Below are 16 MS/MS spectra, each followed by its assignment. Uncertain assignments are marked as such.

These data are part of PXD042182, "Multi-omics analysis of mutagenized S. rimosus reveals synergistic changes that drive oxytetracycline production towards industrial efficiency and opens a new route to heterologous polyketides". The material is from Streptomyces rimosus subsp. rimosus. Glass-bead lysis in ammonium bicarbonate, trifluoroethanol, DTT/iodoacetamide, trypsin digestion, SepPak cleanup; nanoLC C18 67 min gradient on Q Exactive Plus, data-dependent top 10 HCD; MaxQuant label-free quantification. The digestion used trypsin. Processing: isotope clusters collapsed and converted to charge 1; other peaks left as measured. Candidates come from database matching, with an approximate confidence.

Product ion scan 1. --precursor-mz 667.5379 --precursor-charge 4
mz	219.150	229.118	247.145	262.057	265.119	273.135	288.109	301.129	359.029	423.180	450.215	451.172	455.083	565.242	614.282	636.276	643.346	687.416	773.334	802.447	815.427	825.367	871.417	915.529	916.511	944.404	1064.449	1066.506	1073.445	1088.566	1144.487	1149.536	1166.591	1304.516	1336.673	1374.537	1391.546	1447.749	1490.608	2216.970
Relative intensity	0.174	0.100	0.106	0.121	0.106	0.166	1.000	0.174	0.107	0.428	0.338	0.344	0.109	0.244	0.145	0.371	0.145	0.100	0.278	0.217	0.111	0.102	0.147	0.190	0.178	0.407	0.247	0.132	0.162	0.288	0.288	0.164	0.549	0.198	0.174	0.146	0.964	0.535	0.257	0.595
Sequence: unknown

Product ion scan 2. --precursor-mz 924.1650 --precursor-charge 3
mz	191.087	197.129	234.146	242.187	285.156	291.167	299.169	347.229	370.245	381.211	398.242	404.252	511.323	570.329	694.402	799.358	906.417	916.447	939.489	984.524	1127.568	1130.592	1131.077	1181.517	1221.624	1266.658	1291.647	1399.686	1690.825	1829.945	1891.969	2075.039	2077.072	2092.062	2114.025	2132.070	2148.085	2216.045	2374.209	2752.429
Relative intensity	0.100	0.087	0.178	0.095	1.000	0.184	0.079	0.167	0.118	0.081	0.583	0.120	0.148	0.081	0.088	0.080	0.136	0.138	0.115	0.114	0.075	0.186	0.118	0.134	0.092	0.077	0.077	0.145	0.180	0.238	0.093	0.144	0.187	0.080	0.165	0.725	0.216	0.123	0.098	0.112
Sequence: GQVIIKPGSVTPH[Carbamidomethyl]TEFEAQAYILSK [0.15] or GQVIIKPGSVTPHTEFE[Carbamidomethyl]AQAYILSK [0.10] or GQVIIKPGSVTPHTE[Carbamidomethyl]FEAQAYILSK [0.10]
Annotated peaks (first sequence): 234.146 y2; 242.187 internal-IK; 285.156 b3; 347.229 y3; 370.245 a4; 381.211 b4-NH3; 398.242 b4; 511.323 b5; 694.402 y6; 939.489 b17²⁺; 1130.592 y20²⁺; 1399.686 y12; 1690.825 y14; 2077.072 b19; 2114.025 y19-H2O; 2132.070 y19; 2148.085 b20

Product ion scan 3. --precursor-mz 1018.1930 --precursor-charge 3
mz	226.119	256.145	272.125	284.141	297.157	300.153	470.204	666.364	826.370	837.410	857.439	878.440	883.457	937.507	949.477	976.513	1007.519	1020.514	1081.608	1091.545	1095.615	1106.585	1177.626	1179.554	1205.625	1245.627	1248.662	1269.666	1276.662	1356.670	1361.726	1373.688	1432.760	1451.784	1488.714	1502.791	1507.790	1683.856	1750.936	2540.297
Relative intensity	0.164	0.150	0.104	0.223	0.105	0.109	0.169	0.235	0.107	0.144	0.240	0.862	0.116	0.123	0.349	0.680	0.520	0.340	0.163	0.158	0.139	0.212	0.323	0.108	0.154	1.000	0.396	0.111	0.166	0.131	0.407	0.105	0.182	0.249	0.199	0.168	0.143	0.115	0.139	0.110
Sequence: ALTWLAWLGQEPVVDQPQAAPDLSYGAR [0.90]
PTMs: none | Bond coverage: 8 of 27 | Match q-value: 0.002 | Protein match: Chaperone protein ClpB (clpB, A0ABY3Z426) | Order taken from the database: A1-E11, P12-V14, P17-Q18, P21-D22, L23-R28
Annotated peaks: 297.157 internal-PQA; 666.364 y6; 878.440 y8; 883.457 y17-H2O²⁺; 949.477 y9; 1020.514 y10; 1245.627 y12; 1269.666 b11; 1356.670 y13-NH3; 1373.688 y13; 1488.714 y14

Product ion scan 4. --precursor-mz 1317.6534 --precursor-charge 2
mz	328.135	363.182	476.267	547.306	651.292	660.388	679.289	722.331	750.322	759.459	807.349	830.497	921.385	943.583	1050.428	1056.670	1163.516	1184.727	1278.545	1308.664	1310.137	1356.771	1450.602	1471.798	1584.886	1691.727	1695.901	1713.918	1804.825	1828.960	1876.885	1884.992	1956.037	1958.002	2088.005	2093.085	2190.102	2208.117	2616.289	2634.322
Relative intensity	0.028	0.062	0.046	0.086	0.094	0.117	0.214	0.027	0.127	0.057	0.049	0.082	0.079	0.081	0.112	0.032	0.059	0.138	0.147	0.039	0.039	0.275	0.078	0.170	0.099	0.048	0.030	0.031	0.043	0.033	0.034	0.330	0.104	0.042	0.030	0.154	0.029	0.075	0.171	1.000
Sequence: C[Pyro-carbamidomethyl]LAVDHAGNEIDGDQILAVLALGMR [0.70]
Annotated peaks: 328.135 b3; 363.182 y3; 476.267 y4; 547.306 y5; 651.292 a6; 660.388 y6; 679.289 b6; 722.331 a7; 750.322 b7; 759.459 y7; 807.349 b8; 830.497 y8; 921.385 b9; 943.583 y9; 1050.428 b10; 1056.670 y10; 1163.516 b11; 1184.727 y11; 1278.545 b12; 1308.664 precursor-H2O²⁺; 1356.771 y13; 1450.602 b14; 1471.798 y14; 1584.886 y15; 1691.727 b16; 1695.901 y16-H2O; 1713.918 y16; 1804.825 b17; 1884.992 y18; 1956.037 y19; 2088.005 b20; 2093.085 y20; 2190.102 y21-H2O; 2208.117 y21; 2634.322 precursor

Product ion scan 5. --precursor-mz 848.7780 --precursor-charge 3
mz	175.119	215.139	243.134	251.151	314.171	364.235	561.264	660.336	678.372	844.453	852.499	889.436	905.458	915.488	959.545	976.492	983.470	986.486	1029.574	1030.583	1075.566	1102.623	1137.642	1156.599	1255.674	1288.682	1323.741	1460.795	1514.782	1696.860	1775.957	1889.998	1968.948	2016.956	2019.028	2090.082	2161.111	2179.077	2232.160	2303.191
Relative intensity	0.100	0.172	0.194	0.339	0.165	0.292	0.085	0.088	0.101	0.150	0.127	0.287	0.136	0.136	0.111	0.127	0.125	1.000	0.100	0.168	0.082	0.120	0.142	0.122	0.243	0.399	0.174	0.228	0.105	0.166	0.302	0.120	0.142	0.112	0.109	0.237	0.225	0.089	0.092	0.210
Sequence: LHLPIPDKDLEDGLPPYYHPGR selected as M+2 [0.90]
PTMs: none | Bond coverage: 8 of 21 | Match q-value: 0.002 | Protein match: Pyruvate dehydrogenase E1 component (aceE1, A0ABY3Z6V9) | Order taken from the database: L1-H2, P4-I5, P6-D9, L10-D12, G13-L14, P16-G21
Annotated peaks: 175.119 y1; 251.151 b2; 364.235 b3; 889.436 y7; 986.486 y8; 1029.574 b9; 1030.583 b9+i; 1156.599 y10; 1968.948 y17; 2179.077 y19

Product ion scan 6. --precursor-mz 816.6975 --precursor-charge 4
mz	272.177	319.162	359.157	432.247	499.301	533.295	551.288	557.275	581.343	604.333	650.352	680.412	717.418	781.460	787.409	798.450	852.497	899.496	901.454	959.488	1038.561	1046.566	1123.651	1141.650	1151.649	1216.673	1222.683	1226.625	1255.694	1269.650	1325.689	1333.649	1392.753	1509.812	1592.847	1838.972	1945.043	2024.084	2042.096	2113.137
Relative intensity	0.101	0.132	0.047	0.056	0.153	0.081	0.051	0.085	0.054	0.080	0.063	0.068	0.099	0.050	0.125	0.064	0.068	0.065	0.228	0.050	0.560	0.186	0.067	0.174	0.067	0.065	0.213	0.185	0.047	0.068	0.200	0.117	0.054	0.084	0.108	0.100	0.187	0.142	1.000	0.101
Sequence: KQGPGLVTAADIAPPAGVEVHNPDLVLATLN[Deamidated]GK [0.95]
PTMs: deamidation on N31 | Bond coverage: 16 of 32 | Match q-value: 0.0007 | Protein match: DNA-directed RNA polymerase subunit alpha (rpoA, A0ABY3Z5Y0) | Order taken from the database: K1-L6, A10-D11, P15-V20, P23-V26, N31-K33
Annotated peaks: 319.162 y3; 359.157 internal-TAAD; 432.247 y4; 533.295 y5; 551.288 internal-PPAGVE; 581.343 b6; 604.333 y6; 680.412 b7; 717.418 y7; 781.460 b8; 852.497 b9; 1038.561 b11; 1123.651 a12; 1141.650 y11; 1151.649 b12; 1222.683 b13; 1255.694 y12; 1392.753 y13; 1945.043 y19; 2024.084 y20-H2O; 2042.096 y20; 2113.137 y21

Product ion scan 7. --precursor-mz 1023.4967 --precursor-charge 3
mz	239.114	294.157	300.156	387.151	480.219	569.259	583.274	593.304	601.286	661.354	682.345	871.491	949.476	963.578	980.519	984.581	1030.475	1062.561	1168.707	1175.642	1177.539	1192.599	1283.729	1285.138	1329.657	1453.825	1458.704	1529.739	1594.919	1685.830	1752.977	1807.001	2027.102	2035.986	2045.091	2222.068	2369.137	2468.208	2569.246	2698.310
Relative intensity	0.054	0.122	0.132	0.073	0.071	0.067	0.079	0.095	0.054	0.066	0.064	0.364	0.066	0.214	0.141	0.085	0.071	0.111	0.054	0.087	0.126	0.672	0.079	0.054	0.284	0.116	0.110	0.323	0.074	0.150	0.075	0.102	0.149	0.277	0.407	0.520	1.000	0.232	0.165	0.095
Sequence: IADAETVFWN[Ammonia-loss]GPVGVAEHPDYAGGTTAIAR [0.35]
Annotated peaks: 300.156 b3; 387.151 internal-ADAE; 583.274 b6-H2O; 601.286 b6; 682.345 b7-H2O; 980.519 y10; 1192.599 y12; 1285.138 y25²⁺; 1329.657 y13; 1458.704 y14; 1529.739 y15; 1685.830 y17; 2035.986 y21; 2222.068 y22; 2369.137 y23; 2468.208 y24; 2569.246 y25; 2698.310 y26

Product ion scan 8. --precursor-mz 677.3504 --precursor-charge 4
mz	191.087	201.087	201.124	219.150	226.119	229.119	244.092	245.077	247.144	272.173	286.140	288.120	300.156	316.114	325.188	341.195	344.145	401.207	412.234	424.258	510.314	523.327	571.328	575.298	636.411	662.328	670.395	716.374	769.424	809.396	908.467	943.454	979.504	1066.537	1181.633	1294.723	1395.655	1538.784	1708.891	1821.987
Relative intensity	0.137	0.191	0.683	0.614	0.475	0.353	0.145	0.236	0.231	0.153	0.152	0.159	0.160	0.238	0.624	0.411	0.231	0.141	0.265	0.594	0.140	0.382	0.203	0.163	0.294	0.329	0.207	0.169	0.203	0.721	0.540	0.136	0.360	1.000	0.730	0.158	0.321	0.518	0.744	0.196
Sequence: FVPQVVVLAEDIDDVSAVFSYAHGK selected as M+1 [0.99]
PTMs: none | Bond coverage: 12 of 24 | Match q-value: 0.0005 | Protein match: D-lactate dehydrogenase (cytochrome) (SRIMR7_04535, A0ABY3YUR1) | Order taken from the database: F1-V2, P3-V5, V7-I12, D13-V15, H23-K25
Annotated peaks: 201.087 internal-AE; 201.124 internal-DI-CO; 219.150 a2; 226.119 internal-PQ; 229.119 internal-DI; 245.077 internal-ED; 247.144 b2; 316.114 internal-AED; 325.188 internal-VPQ; 341.195 y3; 344.145 internal-DID; 412.234 y4; 424.258 internal-VPQV; 523.327 internal-PQVVV; 571.328 b5; 575.298 y5; 636.411 internal-PQVVVL; 662.328 y6; 670.395 b6; 809.396 y7; 908.467 y8; 979.504 y9; 1066.537 y10; 1395.655 y13; 1708.891 b16-H2O

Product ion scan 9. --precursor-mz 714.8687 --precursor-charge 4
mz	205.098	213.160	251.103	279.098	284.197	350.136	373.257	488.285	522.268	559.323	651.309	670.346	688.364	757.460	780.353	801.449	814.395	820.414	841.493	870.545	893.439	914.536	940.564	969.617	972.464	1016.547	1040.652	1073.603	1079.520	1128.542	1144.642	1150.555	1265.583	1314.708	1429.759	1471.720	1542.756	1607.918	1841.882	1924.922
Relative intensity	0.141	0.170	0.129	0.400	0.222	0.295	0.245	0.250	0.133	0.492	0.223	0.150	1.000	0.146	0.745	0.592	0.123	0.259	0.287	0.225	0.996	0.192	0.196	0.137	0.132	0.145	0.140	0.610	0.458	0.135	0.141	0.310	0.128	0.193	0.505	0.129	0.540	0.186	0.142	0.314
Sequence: GFFDAGKPVAAIC[Carbamidomethyl]HAPW[Oxidation]TLIEADVVR [0.35]
Annotated peaks: 205.098 b2; 373.257 y3; 488.285 y4; 522.268 b11-H2O²⁺; 559.323 y5; 688.364 y6; 801.449 y7; 914.536 y8; 1314.708 y11; 1471.720 b14; 1542.756 b15; 1841.882 b17; 1924.922 b18-H2O

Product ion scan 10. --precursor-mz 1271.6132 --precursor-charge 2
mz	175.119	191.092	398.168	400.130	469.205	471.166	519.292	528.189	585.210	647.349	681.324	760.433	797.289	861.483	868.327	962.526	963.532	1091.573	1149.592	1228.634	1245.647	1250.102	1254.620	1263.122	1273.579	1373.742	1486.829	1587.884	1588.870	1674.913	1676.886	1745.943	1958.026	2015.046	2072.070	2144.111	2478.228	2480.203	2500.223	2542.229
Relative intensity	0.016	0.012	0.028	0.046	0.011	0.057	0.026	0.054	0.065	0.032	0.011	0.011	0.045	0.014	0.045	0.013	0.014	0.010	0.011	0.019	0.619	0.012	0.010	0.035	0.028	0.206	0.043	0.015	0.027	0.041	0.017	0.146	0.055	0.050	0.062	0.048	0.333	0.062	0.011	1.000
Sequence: C[Pyro-carbamidomethyl]GAQAGGPDASTIKPGETTIQGSVTR [0.70]
Annotated peaks: 175.119 y1; 400.130 b4; 471.166 b5; 519.292 y5; 528.189 b6; 585.210 b7; 647.349 y6; 760.433 y7; 797.289 b9; 861.483 y8; 868.327 b10; 962.526 y9; 963.532 y9+i; 1091.573 y10; 1245.647 y12; 1373.742 y13; 1486.829 y14; 1587.884 y15; 1674.913 y16; 1745.943 y17; 1958.026 y19; 2015.046 y20; 2072.070 y21; 2542.229 precursor

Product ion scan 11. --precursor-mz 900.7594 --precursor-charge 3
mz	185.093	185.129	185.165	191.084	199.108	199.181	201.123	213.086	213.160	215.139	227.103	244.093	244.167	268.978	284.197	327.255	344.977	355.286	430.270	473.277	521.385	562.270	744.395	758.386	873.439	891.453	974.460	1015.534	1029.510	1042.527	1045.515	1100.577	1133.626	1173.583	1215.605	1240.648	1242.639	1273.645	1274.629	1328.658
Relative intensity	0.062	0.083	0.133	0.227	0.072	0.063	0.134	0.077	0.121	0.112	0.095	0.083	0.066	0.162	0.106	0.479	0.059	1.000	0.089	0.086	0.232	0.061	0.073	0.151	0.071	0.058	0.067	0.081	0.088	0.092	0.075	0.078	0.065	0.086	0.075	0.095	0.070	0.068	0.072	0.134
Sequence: MLNEIDGVLC[Carbamidomethyl]PEPEGAFYAYPSVK selected as M+1 [0.25] or MLN[Deamidated]EIDGVLC[Carbamidomethyl]PEPEGAFYAYPSVK [0.20]
Annotated peaks (first sequence): 430.270 y4; 1045.515 y9; 1328.658 y12

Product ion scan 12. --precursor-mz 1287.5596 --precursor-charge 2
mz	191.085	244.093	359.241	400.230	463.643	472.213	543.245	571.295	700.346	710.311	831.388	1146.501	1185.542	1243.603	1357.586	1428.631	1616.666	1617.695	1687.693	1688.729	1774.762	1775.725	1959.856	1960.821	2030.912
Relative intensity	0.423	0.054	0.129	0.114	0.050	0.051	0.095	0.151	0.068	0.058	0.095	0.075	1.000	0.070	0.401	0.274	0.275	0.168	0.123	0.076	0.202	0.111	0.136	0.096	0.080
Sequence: ADGVEAAGGASAGMAGDGPEAMEGNGPAR selected as M+1 [0.90]
PTMs: none | Bond coverage: 14 of 28 | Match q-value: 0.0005 | Protein match: Coenzyme A biosynthesis bifunctional protein CoaBC (coaBC, A0ABY3ZCN5) | Order taken from the database: A1-G3, V4-E5, G8-A10, G13-M14, G16-D17, G18-A21, G24-N25, G26-R29
Annotated peaks: 244.093 b3; 400.230 y4; 472.213 b5; 543.245 b6; 571.295 y6; 700.346 y7; 710.311 b9-H2O; 831.388 y8; 1185.542 y12; 1357.586 y14; 1428.631 y15; 1616.666 y17; 1687.693 y18; 1774.762 y19; 1959.856 y22; 2030.912 y23

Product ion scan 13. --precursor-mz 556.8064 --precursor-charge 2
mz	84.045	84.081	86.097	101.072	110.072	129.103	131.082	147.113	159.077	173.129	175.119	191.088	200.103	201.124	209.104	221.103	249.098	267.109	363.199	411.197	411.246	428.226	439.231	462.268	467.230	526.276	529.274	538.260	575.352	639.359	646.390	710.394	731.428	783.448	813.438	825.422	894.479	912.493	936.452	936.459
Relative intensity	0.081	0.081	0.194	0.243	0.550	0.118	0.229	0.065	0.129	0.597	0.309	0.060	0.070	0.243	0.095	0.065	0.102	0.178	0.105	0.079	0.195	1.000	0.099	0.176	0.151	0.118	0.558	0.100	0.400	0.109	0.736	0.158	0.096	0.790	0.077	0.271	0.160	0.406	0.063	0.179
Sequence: SIEHALVTSR [0.99]
PTMs: none | Bond coverage: 7 of 9 | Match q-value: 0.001 | Protein match: Pyruvate dehydrogenase (Ubiquinone) (poxB, A0ABY3YVT6) | Order taken from the database: S1-I2, T8-S9
Annotated peaks: 84.045 imm E-H2O; 86.097 imm L/I; 110.072 imm H; 173.129 a2; 175.119 y1; 201.124 b2; 209.104 internal-HA; 249.098 internal-EH-H2O; 267.109 internal-EH; 363.199 y3; 439.231 a4; 462.268 y4; 467.230 b4; 538.260 b5; 575.352 y5; 646.390 y6; 783.448 y7; 894.479 y8-H2O; 912.493 y8

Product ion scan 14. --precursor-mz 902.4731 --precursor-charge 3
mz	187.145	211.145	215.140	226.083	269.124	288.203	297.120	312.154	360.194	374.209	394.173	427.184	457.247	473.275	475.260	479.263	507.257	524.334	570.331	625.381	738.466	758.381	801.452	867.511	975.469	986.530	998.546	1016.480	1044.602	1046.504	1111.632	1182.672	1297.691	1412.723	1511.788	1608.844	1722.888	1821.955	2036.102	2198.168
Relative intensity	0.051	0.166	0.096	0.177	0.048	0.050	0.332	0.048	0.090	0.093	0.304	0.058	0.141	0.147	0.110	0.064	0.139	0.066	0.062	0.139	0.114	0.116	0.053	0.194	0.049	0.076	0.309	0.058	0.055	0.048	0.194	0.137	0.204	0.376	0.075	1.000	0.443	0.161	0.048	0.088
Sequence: AN[Ammonia-loss]GAPLYTLVNPVDDALMEITHVLR [0.70]
Annotated peaks: 187.145 internal-TL-CO; 211.145 internal-PL; 215.140 internal-TL; 226.083 b3; 269.124 a4; 288.203 y2; 297.120 b4; 312.154 internal-PVD; 374.209 internal-PLY; 394.173 b5; 427.184 internal-PVDD; 479.263 a6; 507.257 b6; 524.334 y4; 625.381 y5; 738.466 y6; 867.511 y7; 998.546 y8; 1111.632 y9; 1182.672 y10; 1297.691 y11; 1412.723 y12; 1511.788 y13; 1608.844 y14; 1722.888 y15; 1821.955 y16; 2036.102 y18

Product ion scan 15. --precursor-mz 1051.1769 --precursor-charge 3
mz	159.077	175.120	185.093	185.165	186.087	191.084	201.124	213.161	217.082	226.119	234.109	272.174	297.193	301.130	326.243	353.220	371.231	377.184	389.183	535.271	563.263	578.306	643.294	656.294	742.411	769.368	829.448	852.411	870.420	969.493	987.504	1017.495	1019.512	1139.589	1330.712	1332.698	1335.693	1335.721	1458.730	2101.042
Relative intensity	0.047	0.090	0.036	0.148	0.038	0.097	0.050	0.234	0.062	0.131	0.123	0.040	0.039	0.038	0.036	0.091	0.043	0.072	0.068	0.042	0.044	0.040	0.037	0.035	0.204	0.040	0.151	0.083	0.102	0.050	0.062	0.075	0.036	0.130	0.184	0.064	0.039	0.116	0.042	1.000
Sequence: ALHGAQSTMTQTGMVM[Oxidation]GTPQYLSPEQALGK selected as M+2 [0.25] or ALHGAQSTM[Oxidation]TQTGMVMGTPQYLSPEQALGK selected as M+2 [0.20] or ALHGAQSTMTQTGM[Oxidation]VMGTPQYLSPEQALGK selected as M+2 [0.15]
Annotated peaks (first sequence): 371.231 y4-NH3; 578.306 b6; 742.411 y7; 829.448 y8; 1330.712 y12

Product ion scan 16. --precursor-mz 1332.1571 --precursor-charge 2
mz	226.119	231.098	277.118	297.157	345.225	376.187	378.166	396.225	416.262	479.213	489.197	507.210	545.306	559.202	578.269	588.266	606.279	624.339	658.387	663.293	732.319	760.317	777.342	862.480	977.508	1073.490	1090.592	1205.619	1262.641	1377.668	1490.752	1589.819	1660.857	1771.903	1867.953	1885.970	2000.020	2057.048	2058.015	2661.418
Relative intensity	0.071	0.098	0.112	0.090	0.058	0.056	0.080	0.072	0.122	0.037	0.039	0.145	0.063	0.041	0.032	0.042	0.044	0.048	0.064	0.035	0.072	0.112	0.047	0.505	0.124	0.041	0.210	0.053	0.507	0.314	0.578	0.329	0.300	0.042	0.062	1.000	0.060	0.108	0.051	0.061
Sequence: TEFEVGNPQAVLDGDIDGFLEAGIR selected as M+1 [0.99]
PTMs: none | Bond coverage: 19 of 24 | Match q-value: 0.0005 | Protein match: Peptide chain release factor 2 (prfB, A0ABY3Z5C9) | Order taken from the database: T1-E2, P8-Q9, G18-F19, G23-R25
Annotated peaks: 226.119 internal-PQ; 231.098 b2; 277.118 internal-EF; 297.157 internal-PQA; 345.225 y3; 376.187 internal-FEV; 378.166 b3; 396.225 internal-PQAV; 416.262 y4; 479.213 a4; 489.197 b4-H2O; 507.210 b4; 545.306 y5; 588.266 b5-H2O; 606.279 b5; 624.339 internal-PQAVLD; 658.387 y6; 663.293 b6; 760.317 b7-NH3; 777.342 b7; 862.480 y8; 977.508 y9; 1073.490 b10; 1090.592 y10; 1205.619 y11; 1262.641 y12; 1377.668 y13; 1490.752 y14; 1589.819 y15; 1660.857 y16; 1771.903 y17-NH3; 1867.953 y18-H2O; 1885.970 y18; 2000.020 y19; 2057.048 y20